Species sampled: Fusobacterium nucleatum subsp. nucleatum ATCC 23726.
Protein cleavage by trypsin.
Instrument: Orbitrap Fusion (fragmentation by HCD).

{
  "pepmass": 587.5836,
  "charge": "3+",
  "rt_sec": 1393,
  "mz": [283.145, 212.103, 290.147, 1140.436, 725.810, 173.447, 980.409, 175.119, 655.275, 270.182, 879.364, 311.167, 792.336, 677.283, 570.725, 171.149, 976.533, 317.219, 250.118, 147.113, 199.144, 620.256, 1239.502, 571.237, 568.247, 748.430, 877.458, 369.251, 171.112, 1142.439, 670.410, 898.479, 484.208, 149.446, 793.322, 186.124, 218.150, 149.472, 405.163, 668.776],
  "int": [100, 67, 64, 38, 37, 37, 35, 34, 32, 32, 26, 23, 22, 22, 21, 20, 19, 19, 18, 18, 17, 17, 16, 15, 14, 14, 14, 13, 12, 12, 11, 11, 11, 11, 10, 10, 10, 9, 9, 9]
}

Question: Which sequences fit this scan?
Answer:
#1 FYPNVC[Carbamidomethyl]TSHSYDDR: 0.99

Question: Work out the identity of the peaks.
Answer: {"a2": 283.145, "int(PN)": 212.103, "y2": 290.147, "y9": 1140.436, "y12++": 725.810, "y8": 980.409, "y1": 175.119, "y5": 655.275, "y7": 879.364, "y6": 792.336, "y11++": 677.283, "y9++": 570.725, "y10++": 620.256, "y10": 1239.502, "y4": 568.247, "y12+++": 484.208, "y11-NH3++": 668.776}